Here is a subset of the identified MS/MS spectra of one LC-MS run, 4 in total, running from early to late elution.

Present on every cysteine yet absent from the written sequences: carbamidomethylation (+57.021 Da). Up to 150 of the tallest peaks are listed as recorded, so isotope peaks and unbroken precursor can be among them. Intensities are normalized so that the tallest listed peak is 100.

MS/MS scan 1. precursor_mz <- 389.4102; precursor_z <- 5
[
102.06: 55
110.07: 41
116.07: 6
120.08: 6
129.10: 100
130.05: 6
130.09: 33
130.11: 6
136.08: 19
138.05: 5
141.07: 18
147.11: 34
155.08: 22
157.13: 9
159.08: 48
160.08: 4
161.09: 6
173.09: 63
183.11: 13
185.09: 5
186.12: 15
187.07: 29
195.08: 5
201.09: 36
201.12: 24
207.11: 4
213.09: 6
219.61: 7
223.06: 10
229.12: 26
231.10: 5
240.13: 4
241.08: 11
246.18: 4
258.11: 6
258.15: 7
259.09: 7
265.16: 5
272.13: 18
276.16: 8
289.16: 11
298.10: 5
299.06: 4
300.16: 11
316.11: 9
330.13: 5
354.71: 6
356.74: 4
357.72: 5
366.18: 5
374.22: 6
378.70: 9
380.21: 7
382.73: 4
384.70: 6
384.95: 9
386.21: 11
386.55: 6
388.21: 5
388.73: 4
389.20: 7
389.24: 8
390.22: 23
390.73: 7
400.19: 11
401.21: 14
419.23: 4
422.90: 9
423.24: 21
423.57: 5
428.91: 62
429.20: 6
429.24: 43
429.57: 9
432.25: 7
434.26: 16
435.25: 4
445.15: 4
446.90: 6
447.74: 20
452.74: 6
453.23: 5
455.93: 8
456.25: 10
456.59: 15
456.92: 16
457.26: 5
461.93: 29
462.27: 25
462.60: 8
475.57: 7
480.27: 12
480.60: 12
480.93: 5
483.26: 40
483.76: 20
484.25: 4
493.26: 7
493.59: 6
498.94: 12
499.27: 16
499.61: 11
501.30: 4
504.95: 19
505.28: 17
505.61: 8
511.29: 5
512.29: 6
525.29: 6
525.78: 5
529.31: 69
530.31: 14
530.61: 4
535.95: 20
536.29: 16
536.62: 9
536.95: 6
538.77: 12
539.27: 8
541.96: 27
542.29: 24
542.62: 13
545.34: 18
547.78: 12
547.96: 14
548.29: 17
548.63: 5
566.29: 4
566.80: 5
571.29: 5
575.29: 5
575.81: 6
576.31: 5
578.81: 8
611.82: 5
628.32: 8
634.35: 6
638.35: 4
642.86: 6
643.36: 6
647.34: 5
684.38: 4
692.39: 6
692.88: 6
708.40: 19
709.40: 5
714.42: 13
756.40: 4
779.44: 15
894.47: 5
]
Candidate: LDAEEVARGQGTGKPREK isolated at M+2
Certainty: high
Lower-ranked matches: none close
Identified fragments: [(147.11, "y1"), (276.16, "y2"), (432.25, "y3"), (529.31, "y4"), (265.16, "y4 2+"), (714.42, "y6"), (357.72, "y6 2+"), (642.86, "y12 2+"), (428.91, "y12 3+"), (692.39, "y13 2+"), (461.93, "y13 3+"), (504.95, "y14 3+"), (547.96, "y15 3+"), (229.12, "b2"), (300.16, "b3"), (429.20, "b4"), (129.10, "y1-H2O"), (130.09, "y1-NH3"), (258.15, "y2-H2O"), (511.29, "y4-H2O"), (634.35, "y12-NH3 2+"), (201.12, "a2"), (298.10, "int(DAE-H2O)"), (316.11, "int(DAE)"), (330.13, "int(AEE)"), (445.15, "int(DAEE)"), (456.25, "int(EVAR)"), (102.06, "Imm-E"), (130.11, "y1-H2O isotope"), (429.24, "y12 3+ isotope"), (429.57, "y12 3+ 2nd isotope"), (457.26, "int(EVAR) isotope"), (462.27, "y13 3+ isotope"), (462.60, "y13 3+ 2nd isotope"), (505.28, "y14 3+ isotope"), (505.61, "y14 3+ 2nd isotope"), (530.31, "y4 isotope"), (548.29, "y15 3+ isotope"), (548.63, "y15 3+ 2nd isotope"), (643.36, "y12 2+ isotope")]

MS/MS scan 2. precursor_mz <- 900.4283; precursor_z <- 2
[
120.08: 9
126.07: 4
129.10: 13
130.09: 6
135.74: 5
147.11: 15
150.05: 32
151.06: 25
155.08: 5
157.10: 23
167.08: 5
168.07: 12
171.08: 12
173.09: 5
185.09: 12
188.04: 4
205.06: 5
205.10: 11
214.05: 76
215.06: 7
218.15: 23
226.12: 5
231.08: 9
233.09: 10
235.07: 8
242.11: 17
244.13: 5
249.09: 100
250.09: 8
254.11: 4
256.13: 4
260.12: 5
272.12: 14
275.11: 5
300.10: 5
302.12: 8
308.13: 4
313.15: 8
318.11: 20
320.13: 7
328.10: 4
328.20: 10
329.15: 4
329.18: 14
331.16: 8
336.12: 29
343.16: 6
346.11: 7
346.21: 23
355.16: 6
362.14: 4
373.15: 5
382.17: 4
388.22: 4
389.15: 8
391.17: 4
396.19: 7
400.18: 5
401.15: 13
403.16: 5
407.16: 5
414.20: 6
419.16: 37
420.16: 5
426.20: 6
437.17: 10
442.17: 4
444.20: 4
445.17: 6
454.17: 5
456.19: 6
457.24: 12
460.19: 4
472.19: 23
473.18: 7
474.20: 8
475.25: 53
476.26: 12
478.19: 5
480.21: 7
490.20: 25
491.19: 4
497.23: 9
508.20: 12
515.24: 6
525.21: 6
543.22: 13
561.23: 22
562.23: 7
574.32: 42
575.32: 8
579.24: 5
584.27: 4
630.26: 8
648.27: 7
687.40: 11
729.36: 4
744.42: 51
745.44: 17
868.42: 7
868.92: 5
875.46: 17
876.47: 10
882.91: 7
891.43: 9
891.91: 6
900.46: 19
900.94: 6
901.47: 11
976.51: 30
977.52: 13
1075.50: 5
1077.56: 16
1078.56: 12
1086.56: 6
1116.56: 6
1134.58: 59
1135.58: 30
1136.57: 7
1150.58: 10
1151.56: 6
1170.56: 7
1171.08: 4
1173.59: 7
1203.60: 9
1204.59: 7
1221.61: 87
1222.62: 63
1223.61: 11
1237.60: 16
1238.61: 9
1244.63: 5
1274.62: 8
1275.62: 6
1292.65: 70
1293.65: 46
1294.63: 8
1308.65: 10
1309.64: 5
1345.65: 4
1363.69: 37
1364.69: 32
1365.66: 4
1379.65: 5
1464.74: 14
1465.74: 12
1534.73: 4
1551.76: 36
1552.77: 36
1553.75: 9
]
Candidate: TM[Oxidation]STAASGTTMGLVEQAK
Certainty: high
Lower-ranked matches: none close
Identified fragments: [(147.11, "y1"), (218.15, "y2"), (346.21, "y3"), (475.25, "y4"), (574.32, "y5"), (687.40, "y6"), (744.42, "y7"), (875.46, "y8"), (976.51, "y9"), (1077.56, "y10"), (1134.58, "y11"), (1221.61, "y12"), (1292.65, "y13"), (1363.69, "y14"), (1464.74, "y15"), (1551.76, "y16"), (249.09, "b2"), (336.12, "b3"), (437.17, "b4"), (508.20, "b5"), (579.24, "b6"), (129.10, "y1-H2O"), (130.09, "y1-NH3"), (328.20, "y3-H2O"), (329.18, "y3-NH3"), (457.24, "y4-H2O"), (1203.60, "y12-H2O"), (1534.73, "y16-NH3"), (185.09, "b2-CH4SO"), (231.08, "b2-H2O"), (272.12, "b3-CH4SO"), (318.11, "b3-H2O"), (419.16, "b4-H2O"), (444.20, "b5-CH4SO"), (490.20, "b5-H2O"), (515.24, "b6-CH4SO"), (561.23, "b6-H2O"), (308.13, "a3"), (480.21, "a5"), (891.43, "precursor-H2O 2+"), (891.91, "precursor-NH3 2+"), (155.08, "int(TA-H2O)"), (173.09, "int(TA)"), (205.10, "int(TM-CO)"), (226.12, "int(TAA-H2O)"), (233.09, "int(TM)"), (235.07, "int(M[Oxidation]S)"), (242.11, "int(STA-H2O)"), (244.13, "int(TAA)"), (260.12, "int(STA)"), (329.15, "int(EQA)"), (331.16, "int(STAA)"), (391.17, "int(GTTM)"), (407.16, "int(M[Oxidation]STA)"), (250.09, "b2 isotope"), (420.16, "b4-H2O isotope"), (476.26, "y4 isotope"), (562.23, "b6-H2O isotope"), (575.32, "y5 isotope"), (876.47, "y8 isotope"), (977.52, "y9 isotope"), (1078.56, "y10 isotope"), (1135.58, "y11 isotope"), (1222.62, "y12 isotope"), (1223.61, "y12 2nd isotope"), (1293.65, "y13 isotope"), (1364.69, "y14 isotope"), (1465.74, "y15 isotope"), (1552.77, "y16 isotope")]

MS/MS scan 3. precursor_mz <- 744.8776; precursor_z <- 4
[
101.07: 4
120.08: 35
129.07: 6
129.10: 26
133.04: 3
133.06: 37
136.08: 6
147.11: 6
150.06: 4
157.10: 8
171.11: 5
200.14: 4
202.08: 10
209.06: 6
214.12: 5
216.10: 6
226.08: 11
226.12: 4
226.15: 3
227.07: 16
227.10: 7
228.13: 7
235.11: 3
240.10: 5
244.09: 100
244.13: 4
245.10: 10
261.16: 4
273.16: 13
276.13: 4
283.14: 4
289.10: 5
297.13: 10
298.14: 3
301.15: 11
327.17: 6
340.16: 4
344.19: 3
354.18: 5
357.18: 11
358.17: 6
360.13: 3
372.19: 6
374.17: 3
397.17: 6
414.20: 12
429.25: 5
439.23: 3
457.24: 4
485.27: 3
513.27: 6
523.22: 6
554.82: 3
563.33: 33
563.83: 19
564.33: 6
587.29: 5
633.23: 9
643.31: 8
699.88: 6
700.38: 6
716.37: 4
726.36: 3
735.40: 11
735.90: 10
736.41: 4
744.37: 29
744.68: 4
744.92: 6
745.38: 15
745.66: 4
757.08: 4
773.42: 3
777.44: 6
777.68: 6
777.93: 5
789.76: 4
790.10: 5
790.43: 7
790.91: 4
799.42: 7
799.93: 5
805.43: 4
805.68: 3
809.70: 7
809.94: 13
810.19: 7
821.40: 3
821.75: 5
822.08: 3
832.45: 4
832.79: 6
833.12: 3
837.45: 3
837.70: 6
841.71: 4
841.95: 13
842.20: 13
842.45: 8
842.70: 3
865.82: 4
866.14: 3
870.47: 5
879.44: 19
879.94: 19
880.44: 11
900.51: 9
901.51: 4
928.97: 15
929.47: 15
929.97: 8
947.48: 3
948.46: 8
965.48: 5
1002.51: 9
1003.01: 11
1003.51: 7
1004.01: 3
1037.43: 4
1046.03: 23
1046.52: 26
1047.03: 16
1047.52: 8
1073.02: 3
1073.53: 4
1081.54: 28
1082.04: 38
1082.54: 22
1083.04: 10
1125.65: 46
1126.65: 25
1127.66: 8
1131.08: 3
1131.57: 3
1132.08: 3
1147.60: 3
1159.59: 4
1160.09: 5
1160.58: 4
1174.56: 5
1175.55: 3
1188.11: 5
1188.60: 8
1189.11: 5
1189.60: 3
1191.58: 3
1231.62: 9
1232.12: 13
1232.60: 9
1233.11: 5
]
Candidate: DQIGVSGGVASFVCQATGDPKPRVTWNK isolated at M+2
Certainty: high
Lower-ranked matches: none close
Identified fragments: [(147.11, "y1"), (261.16, "y2"), (900.51, "y7"), (1125.65, "y9"), (563.33, "y9 2+"), (699.88, "y12 2+"), (735.40, "y13 2+"), (799.42, "y14 2+"), (879.44, "y15 2+"), (928.97, "y16 2+"), (1002.51, "y17 2+"), (1046.03, "y18 2+"), (1081.54, "y19 2+"), (1131.08, "y20 2+"), (1159.59, "y21 2+"), (1231.62, "y23 2+"), (821.40, "y23 3+"), (244.09, "b2"), (357.18, "b3"), (414.20, "b4"), (513.27, "b5"), (129.10, "y1-H2O"), (244.13, "y2-NH3"), (554.82, "y9-NH3 2+"), (790.91, "y14-NH3 2+"), (1073.02, "y19-NH3 2+"), (226.08, "b2-H2O"), (227.07, "b2-NH3"), (397.17, "b4-NH3"), (216.10, "a2"), (485.27, "a5"), (157.10, "int(GV)"), (171.11, "int(IG)"), (202.08, "int(SGG)"), (214.12, "int(GGV)"), (226.15, "int(PK)"), (228.13, "int(GVA)"), (235.11, "int(SF)"), (283.14, "int(QAT-H2O)"), (289.10, "int(CQ)"), (301.15, "int(QAT)"), (358.17, "int(QATG)"), (360.13, "int(CQA)"), (101.07, "Imm-Q"), (120.08, "Imm-F"), (133.04, "Imm-C(cam)"), (245.10, "b2 isotope"), (563.83, "y9 2+ isotope"), (564.33, "y9 2+ 2nd isotope"), (700.38, "y12 2+ isotope"), (735.90, "y13 2+ isotope"), (736.41, "y13 2+ 2nd isotope"), (799.93, "y14 2+ isotope"), (879.94, "y15 2+ isotope"), (880.44, "y15 2+ 2nd isotope"), (901.51, "y7 isotope"), (929.47, "y16 2+ isotope"), (929.97, "y16 2+ 2nd isotope"), (1003.01, "y17 2+ isotope"), (1003.51, "y17 2+ 2nd isotope"), (1004.01, "y17 2+ 3rd isotope"), (1046.52, "y18 2+ isotope"), (1047.03, "y18 2+ 2nd isotope"), (1047.52, "y18 2+ 3rd isotope"), (1073.53, "y19-NH3 2+ isotope"), (1082.04, "y19 2+ isotope"), (1082.54, "y19 2+ 2nd isotope"), (1083.04, "y19 2+ 3rd isotope"), (1126.65, "y9 isotope"), (1127.66, "y9 2nd isotope"), (1131.57, "y20 2+ isotope"), (1132.08, "y20 2+ 2nd isotope"), (1160.09, "y21 2+ isotope"), (1160.58, "y21 2+ 2nd isotope"), (1232.12, "y23 2+ isotope")]

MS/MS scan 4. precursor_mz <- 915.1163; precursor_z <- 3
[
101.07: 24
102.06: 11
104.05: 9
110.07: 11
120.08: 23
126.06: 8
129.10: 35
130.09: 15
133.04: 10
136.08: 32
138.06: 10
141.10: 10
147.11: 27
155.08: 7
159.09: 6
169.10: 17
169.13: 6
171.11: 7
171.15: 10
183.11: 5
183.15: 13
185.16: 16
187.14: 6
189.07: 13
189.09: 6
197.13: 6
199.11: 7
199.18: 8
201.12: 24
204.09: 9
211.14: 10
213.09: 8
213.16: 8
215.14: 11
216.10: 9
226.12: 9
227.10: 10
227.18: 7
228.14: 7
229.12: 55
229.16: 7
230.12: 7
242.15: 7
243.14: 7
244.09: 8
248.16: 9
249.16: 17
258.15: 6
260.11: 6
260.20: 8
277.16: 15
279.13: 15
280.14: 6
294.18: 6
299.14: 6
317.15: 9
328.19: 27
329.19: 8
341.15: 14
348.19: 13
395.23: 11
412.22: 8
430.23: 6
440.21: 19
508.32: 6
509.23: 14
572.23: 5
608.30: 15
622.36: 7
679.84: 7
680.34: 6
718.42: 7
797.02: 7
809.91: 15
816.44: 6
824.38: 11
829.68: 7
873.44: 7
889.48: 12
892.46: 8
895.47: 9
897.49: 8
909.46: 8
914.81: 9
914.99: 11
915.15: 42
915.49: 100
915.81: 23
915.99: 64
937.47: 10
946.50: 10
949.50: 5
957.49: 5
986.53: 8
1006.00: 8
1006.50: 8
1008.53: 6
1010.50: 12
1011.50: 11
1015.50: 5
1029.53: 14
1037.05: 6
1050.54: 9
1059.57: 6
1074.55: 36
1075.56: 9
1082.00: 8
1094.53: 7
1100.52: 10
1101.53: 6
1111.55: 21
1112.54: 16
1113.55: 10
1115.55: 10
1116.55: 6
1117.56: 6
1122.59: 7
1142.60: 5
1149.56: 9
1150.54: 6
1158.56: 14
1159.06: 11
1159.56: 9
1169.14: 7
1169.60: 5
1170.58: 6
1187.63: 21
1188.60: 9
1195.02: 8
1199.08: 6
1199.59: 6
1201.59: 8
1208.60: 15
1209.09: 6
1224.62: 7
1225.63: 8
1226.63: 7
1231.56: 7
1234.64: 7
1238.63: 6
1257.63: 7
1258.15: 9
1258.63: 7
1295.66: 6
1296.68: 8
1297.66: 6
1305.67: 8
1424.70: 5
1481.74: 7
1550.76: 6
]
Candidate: VEVVSEASRETCVALTDCLNLFTK isolated at M+2
Certainty: fairly high
Lower-ranked matches: none close
Identified fragments: [(147.11, "y1"), (248.16, "y2"), (395.23, "y3"), (508.32, "y4"), (622.36, "y5"), (895.47, "y7"), (1010.50, "y8"), (1111.55, "y9"), (1224.62, "y10"), (1295.66, "y11"), (229.12, "b2"), (328.19, "b3"), (957.49, "b9"), (129.10, "y1-H2O"), (130.09, "y1-NH3"), (718.42, "y6-NH3"), (1094.53, "y9-NH3"), (1006.00, "y17-NH3 2+"), (1199.08, "y21-NH3 2+"), (1170.58, "b11-NH3"), (201.12, "a2"), (102.06, "Imm-E"), (120.08, "Imm-F"), (133.04, "Imm-C(cam)"), (230.12, "b2 isotope"), (1006.50, "y17-NH3 2+ isotope"), (1011.50, "y8 isotope"), (1296.68, "y11 isotope")]

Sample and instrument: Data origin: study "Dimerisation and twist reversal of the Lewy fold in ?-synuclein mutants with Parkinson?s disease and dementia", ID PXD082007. Taxon: Homo sapiens. The protease here was trypsin. Dissociation method: HCD.